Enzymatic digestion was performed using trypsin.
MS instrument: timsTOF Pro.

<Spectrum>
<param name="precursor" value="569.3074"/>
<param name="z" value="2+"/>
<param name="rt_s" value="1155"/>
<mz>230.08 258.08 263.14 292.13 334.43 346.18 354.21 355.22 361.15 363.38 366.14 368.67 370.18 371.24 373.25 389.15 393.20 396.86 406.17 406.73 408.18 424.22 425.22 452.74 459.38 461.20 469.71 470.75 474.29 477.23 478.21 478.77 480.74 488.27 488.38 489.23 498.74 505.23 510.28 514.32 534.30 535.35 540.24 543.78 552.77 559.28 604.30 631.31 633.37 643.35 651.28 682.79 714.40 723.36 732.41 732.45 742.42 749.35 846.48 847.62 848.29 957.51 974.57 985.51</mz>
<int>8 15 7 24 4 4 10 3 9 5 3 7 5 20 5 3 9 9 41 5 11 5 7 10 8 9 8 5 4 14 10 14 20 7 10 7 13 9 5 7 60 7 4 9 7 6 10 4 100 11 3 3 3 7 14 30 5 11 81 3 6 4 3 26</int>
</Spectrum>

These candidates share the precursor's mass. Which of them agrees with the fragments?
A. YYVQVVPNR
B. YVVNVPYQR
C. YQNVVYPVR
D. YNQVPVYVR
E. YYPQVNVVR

C (YQNVVYPVR). The matched b and y ions number 0 for A, 1 for B, 9 for C, 4 for D and 0 for E.

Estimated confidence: near certain, 99%
Interpreted peaks: 263.14 internal-VY | 292.13 b2 | 354.21 y3-NH3 | 371.24 y3 | 389.15 b3-NH3 | 406.17 b3 | 505.23 b4 | 534.30 y4 | 604.30 b5 | 633.37 y5 | 732.45 y6 | 749.35 b6-H2O | 846.48 y7 | 957.51 y8-NH3